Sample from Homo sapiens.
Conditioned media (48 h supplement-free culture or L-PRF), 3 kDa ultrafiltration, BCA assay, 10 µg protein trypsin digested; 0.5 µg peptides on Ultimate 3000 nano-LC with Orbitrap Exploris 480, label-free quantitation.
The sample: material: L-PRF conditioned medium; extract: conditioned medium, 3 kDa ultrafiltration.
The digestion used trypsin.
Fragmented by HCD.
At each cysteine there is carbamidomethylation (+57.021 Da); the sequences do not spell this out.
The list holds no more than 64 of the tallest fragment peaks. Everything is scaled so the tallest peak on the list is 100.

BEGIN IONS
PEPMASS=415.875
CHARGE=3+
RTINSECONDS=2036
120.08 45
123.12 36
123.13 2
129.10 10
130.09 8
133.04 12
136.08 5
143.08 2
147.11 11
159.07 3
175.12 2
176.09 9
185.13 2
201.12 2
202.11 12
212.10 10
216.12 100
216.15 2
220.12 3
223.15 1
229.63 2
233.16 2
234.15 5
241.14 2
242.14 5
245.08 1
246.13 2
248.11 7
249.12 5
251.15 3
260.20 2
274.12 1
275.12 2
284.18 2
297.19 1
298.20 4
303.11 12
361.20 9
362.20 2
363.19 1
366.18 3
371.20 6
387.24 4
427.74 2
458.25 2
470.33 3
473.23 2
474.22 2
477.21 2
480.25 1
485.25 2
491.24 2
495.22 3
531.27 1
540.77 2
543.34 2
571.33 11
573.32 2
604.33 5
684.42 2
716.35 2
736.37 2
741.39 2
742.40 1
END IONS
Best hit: FEDLHIQESK, secure, 99%
Mods: none; Calculated mass: 1244.6037 Da; Explained intensity: 29%; Bond coverage: 8 of 9; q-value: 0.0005; Protein: Multimerin-1 (MMRN1, Q13201); Termini: one end was not made by the enzyme; Order taken from the database: F1-E2
Fragment ions:
120.08 → F immonium
129.10 → y1-H2O
130.09 → y1-NH3
147.11 → y1
234.15 → y2
246.13 → y4++
249.12 → a2
362.20 → y6-H2O++
363.19 → y3
366.18 → int. DLH
371.20 → y6++
427.74 → y7++
473.23 → y4-H2O
474.22 → y4-NH3
485.25 → y8++
491.24 → y4
495.22 → int. EDLH
540.77 → y9-H2O++
604.33 → y5
741.39 → y6